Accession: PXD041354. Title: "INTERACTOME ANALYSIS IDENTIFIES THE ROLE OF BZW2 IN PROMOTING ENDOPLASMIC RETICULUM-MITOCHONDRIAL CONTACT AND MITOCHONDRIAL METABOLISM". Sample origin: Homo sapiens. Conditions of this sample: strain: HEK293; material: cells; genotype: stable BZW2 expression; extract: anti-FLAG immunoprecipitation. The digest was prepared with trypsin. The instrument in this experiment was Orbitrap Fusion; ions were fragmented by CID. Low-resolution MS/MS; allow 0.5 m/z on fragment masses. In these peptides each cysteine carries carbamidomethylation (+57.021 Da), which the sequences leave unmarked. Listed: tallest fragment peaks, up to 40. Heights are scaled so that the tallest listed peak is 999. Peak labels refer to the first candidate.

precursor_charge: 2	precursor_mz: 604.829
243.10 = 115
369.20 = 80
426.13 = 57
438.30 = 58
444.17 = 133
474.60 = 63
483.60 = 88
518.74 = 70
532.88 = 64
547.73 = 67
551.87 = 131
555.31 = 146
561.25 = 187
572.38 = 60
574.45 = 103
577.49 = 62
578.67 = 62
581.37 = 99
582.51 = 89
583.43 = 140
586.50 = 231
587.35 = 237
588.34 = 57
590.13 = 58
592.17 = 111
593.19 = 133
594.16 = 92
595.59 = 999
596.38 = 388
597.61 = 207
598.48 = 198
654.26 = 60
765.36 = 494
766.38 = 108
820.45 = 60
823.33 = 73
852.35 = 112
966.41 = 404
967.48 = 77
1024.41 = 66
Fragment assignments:
243.10,b2
369.20,y3
426.13,b4-H2O
444.17,b4
483.60,y9 2+
555.31,y5
595.59,parent-H2O 2+
654.26,b6
765.36,y7
766.38,y7 M+1
823.33,b8-NH3
852.35,y8
966.41,y9
967.48,y9 M+1
1024.41,b10
Best match: LENSPLGEALR(+10)
Match confidence: 99%
Formula: C45[13C]6H87N11[15N]4O18 | Theoretical neutral mass: 1207.6436 Da | Explained intensity: 50% | Bond coverage: 6 of 10 | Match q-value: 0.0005 | Organism: Homo sapiens | Observed mass: 1207.643 Da | Order not fixed by the main ion series: L1-E2, P5-L6, G7-E8, A9-L10